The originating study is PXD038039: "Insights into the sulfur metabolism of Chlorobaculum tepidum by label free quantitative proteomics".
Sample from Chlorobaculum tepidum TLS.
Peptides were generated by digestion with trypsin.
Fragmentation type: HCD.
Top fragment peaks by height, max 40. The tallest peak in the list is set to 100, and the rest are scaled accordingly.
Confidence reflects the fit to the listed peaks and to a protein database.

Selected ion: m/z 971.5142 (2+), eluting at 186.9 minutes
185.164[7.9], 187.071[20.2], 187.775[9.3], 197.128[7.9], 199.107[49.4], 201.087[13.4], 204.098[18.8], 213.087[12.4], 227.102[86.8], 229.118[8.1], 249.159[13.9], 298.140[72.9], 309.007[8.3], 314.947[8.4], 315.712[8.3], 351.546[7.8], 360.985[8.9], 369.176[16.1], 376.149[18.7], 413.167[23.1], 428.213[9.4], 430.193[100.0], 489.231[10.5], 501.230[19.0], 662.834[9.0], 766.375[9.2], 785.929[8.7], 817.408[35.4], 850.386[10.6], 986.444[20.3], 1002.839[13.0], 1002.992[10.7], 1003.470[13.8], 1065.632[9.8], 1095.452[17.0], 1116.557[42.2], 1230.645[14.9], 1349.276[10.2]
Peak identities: {"430.19": "y4+", "298.14": "internal APE", "1116.56": "b10+", "817.41": "b7+", "413.17": "y4-NH3+", "187.07": "y2-NH3+", "501.23": "y5+", "204.10": "y2+", "376.15": "internal PDY", "369.18": "internal APEA", "489.23": "b4+", "428.21": "internal QLGE"}
Assignment: IPDYLSQLGELVLAPEAN, 90%
PTMs: none
Molecular formula: C88H140N20O29
Calculated monoisotopic mass: 1941.0095 Da
Explained intensity: 49%
From protein: Isocitrate dehydrogenase [NADP] (icd, Q8KFH5)
Residues: 63-80
Precursor neutral mass: 1941.014 Da
Stretches of unproven order: I1-Y4, L5-Q7, L8-E10, L11-L13, P15-E16, A17-N18